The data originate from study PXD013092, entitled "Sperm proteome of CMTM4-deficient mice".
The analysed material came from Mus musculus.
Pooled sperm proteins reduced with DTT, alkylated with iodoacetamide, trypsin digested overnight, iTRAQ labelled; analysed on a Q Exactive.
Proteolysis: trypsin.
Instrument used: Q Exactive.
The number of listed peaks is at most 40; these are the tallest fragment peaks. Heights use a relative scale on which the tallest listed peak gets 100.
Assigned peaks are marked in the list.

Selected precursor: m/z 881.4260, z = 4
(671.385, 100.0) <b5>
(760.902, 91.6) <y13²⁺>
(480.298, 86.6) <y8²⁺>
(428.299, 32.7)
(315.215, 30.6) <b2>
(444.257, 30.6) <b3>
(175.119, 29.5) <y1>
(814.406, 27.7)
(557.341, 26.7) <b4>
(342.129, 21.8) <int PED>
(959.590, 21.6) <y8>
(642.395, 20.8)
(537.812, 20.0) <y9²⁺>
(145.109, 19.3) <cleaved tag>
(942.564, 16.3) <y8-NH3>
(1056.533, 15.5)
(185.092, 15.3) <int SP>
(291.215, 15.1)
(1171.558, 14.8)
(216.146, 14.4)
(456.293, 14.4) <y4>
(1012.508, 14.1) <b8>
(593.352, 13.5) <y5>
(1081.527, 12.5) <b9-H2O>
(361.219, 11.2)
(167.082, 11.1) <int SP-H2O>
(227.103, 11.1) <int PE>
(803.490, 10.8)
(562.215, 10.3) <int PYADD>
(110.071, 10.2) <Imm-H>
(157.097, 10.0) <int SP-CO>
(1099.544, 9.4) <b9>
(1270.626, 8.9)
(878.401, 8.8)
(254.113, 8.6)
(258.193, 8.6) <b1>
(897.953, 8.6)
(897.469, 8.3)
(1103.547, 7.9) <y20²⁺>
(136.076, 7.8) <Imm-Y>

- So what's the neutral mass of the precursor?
  Applying (m/z − 1.00728) × 4 yields 3521.675 Da.

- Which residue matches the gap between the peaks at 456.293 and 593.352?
  The step is 137.059; histidine (H) has residue mass 137.059 and matches it.

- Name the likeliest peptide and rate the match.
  {"(itraq4)-IGELNPEDSMSPSVEASDPYADDPIRHPALR": 0.99}